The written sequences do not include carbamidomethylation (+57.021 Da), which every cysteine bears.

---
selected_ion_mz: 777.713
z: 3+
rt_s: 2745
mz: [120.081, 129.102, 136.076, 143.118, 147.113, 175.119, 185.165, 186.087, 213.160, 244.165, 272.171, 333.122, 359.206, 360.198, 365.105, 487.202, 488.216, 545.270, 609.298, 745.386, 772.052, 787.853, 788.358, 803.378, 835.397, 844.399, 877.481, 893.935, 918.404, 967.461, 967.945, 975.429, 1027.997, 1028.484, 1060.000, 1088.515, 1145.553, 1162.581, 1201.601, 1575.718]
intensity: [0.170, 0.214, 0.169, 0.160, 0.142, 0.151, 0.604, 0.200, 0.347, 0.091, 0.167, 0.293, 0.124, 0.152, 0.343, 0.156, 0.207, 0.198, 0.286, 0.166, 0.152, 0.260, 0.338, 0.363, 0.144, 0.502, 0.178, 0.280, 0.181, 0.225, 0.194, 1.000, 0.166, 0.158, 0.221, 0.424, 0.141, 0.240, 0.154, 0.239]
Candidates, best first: {"VLGQM(ox)VIDEELLGDGHSYSPR": "almost certain, 99%"}
Mods: oxidation on M5; Matched intensity: 75%; Protein match: Proteasome subunit beta type-4 (PSMB4, P28070); Protein positions: 111-131; Order not fixed by the main ion series: V1-L2, G3-Q4, D8-E10, G15-H16, S17-Y18
Marked peaks: imm(Y) = 136.076, y1 = 175.119, a2 = 185.165, int(GQ) = 186.087, b2 = 213.160, y2 = 272.171, int(GQM(ox)) = 333.122, y3 = 359.206, int(M(ox)VI) = 360.198, int(IDEE) = 487.202, y9^2 = 488.216, b5 = 545.270, y5 = 609.298, parent-17^3 = 772.052, y14^2 = 787.853, y14^2 iso1 = 788.358, y7 = 803.378, y15-18^2 = 835.397, y15^2 = 844.399, y16^2 = 893.935, y8 = 918.404, y17^2 = 967.461, y9 = 975.429, y19-64^2 = 1027.997, y19^2 = 1060.000, y10 = 1088.515, y11 = 1201.601

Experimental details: The sample comes from Homo sapiens. Fragmentation was done with HCD.